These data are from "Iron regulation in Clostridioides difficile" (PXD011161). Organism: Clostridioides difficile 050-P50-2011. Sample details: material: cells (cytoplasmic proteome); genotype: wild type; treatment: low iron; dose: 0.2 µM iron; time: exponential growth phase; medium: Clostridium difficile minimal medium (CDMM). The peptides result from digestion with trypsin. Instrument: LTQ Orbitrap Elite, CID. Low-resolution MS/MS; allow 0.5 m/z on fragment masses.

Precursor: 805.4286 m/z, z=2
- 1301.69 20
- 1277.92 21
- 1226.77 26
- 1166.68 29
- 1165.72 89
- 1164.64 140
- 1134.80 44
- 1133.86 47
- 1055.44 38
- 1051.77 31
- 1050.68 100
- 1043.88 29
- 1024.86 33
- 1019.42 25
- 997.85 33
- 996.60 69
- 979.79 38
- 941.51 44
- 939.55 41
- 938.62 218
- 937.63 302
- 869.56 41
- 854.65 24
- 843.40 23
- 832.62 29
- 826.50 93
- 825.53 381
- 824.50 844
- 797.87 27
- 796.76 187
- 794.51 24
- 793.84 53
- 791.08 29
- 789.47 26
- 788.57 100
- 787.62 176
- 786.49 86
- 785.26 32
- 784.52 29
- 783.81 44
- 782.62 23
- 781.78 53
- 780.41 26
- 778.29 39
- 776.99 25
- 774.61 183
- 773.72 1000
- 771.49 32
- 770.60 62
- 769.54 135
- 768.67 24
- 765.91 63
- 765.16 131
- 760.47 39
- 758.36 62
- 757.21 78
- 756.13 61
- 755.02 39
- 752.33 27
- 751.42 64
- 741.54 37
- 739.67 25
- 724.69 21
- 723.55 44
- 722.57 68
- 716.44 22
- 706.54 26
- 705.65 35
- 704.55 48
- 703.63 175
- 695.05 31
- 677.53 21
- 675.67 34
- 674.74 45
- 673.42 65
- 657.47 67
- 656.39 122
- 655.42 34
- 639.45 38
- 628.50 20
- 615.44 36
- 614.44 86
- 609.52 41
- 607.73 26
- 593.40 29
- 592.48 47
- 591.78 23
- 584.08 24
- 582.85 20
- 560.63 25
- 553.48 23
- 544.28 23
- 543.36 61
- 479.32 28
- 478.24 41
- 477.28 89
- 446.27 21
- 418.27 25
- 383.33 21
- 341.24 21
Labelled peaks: y4 477.28 | y5 614.44 | y7 824.50 | y8 937.63 | y9 1050.68 | y10 1164.64 | y13(2+) 703.63 | b5 446.27 | b7 673.42 | b8 786.49 | b10 996.60 | b6-NH3 543.36 | b7-H2O 655.42 | b7-NH3 656.39 | b8-NH3 769.54 | a5 418.27 | parent-H2O(2+) 796.76 | b6-NH3 M+1 544.28 | y5 M+1 615.44 | b7-NH3 M+1 657.47 | b8-NH3 M+1 770.60 | y7 M+1 825.53 | y8 M+1 938.62 | y9 M+1 1051.77 | y10 M+1 1165.72
Putative peptide: GM[Oxidation]GALNILPIHSQSR (0.99)
Elemental formula: C68H116N22O21S
Calculated monoisotopic mass: 1608.8406 Da
Precursor error: +1.3 ppm
Intensity explained: 46%
Backbone bonds with an ion: 7 of 14
Observed mass: 1608.843 Da
Residues whose order the peaks leave open: G1-M2, G3-L5, P9-I10, S12-R15